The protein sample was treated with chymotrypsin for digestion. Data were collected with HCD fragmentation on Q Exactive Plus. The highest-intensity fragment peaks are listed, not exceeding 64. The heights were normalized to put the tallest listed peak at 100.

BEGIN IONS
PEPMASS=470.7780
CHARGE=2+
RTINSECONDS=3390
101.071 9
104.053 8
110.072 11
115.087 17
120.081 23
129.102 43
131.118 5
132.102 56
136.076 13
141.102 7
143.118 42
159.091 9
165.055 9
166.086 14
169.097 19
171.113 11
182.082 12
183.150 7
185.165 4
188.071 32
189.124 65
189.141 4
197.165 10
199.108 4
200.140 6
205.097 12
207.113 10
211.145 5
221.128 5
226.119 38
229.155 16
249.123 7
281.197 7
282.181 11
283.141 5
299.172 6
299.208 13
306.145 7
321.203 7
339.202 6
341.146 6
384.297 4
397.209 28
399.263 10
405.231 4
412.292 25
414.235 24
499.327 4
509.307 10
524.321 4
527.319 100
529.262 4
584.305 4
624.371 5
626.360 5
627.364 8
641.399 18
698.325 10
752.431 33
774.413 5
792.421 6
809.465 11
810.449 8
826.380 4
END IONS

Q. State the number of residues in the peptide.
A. Number of residues: 9.

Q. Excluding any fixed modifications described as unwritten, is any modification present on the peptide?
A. Nope.

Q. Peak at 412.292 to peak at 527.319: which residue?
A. The spacing of 115.027 matches aspartate (D), whose residue mass is 115.027.

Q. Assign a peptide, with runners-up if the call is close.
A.
1. KAVLDPQGL (0.99)

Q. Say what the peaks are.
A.
101.071 Imm-Q
132.102 y1
171.113 y2-H2O
189.124 y2
200.140 b2
226.119 internal-PQ
281.197 b3-H2O
282.181 b3-NH3
283.141 internal-PQG
299.172 y3-H2O
299.208 b3
341.146 internal-DPQ
384.297 a4
397.209 y4-NH3
405.231 b8^2
412.292 b4
414.235 y4
499.327 a5
509.307 b5-H2O
527.319 b5
529.262 y5
624.371 b6
752.431 b7
792.421 b8-NH3